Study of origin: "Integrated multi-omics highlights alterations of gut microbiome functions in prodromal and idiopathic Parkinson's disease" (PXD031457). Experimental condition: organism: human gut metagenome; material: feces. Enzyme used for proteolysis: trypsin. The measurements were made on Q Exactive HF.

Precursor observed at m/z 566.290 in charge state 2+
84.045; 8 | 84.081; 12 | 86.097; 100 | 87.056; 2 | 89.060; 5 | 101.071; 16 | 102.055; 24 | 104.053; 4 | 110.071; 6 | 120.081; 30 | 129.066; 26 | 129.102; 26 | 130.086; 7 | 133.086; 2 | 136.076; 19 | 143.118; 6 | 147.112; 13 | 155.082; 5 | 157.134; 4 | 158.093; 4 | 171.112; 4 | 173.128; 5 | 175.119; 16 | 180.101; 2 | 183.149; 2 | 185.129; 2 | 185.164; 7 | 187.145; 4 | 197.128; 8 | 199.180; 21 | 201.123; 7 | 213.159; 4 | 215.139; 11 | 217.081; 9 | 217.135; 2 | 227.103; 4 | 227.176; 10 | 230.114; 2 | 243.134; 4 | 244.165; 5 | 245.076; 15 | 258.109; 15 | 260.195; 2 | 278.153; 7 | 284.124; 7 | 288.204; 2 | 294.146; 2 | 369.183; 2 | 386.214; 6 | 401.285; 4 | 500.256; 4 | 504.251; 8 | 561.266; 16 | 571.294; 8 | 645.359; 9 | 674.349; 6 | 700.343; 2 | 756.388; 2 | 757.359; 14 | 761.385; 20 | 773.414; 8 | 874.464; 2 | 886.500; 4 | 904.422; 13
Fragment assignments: 147.112 is y1, 278.153 is y2, 504.251 is y4, 561.266 is y5, 674.349 is y6, 761.385 is y7, 874.464 is y8, 129.066 is b2, 258.109 is b3, 571.294 is b6, 129.102 is y1-H2O, 130.086 is y1-NH3, 101.071 is a2, 230.114 is a3, 143.118 is LG-CO internal, 155.082 is GP internal, 171.112 is LG internal, 173.128 is IS-CO internal, 201.123 is IS internal, 215.139 is EI-CO internal, 227.103 is PE internal, 243.134 is EI internal, 284.124 is GPE internal, 84.045 is immonium E-H2O, 84.081 is immonium K-NH3, 86.097 is immonium L/I, 102.055 is immonium E, 104.053 is immonium M
Possible identities:
  GAEISLGPEMK (0.99)
Modified residues: none
Matched intensity: 59%
Bonds covered: 8 of 10